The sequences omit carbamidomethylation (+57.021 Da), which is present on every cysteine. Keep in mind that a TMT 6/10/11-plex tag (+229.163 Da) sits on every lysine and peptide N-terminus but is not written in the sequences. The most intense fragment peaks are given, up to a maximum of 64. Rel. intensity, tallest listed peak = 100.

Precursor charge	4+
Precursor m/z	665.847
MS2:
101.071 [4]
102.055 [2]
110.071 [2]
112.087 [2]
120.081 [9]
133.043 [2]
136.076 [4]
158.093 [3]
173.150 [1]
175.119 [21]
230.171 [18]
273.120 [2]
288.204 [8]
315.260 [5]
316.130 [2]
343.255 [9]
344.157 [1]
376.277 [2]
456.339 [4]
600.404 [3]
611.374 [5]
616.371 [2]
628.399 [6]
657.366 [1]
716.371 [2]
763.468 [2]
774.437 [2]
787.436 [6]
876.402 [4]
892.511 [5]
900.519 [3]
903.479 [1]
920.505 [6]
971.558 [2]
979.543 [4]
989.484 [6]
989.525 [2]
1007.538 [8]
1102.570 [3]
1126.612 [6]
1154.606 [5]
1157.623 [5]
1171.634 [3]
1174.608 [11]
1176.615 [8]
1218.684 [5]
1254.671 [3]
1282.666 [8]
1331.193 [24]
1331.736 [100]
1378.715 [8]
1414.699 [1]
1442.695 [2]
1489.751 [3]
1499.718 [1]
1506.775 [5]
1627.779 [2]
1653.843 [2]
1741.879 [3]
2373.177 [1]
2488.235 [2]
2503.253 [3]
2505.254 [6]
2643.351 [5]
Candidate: RLEYESFQCGQQMKELR
P(correct): 99%
Also possible: none
Modified residues: only the fixed ones; Elemental formula: C109[13C]8H188N30[15N]2O34S2; Bond coverage: 10 of 16; Species: Homo sapiens
Annotation: 101.071 imm(Q), 102.055 imm(E), 112.087 imm(R-NH3), 120.081 imm(F), 133.043 imm(C(cam)), 136.076 imm(Y), 158.093 y(1)-NH3, 175.119 y(1), 230.171 whole tag, 288.204 y(2), 600.404 a(3), 611.374 b(3)-NH3, 628.399 b(3), 774.437 b(4)-NH3, 892.511 a(5), 903.479 b(5)-NH3, 920.505 b(5), 979.543 a(6), 989.525 b(6)-H2O, 1007.538 b(6), 1126.612 a(7), 1154.606 b(7), 1218.684 y(8), 1254.671 a(8), 1282.666 b(8), 1378.715 y(9), 1414.699 a(9), 1442.695 b(9), 1489.751 y(10)-NH3, 1499.718 b(10), 1506.775 y(10), 1627.779 b(11), 1653.843 y(11), 2373.177 b(15)

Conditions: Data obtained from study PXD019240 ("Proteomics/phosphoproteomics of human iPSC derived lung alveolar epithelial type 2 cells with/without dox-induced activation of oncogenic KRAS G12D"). This one is from Homo sapiens. For digestion, trypsin was used. The data come from Q Exactive HF-X. These are deconvoluted peaks, so an ion of higher charge, the precursor included, can appear at its 1+ m/z.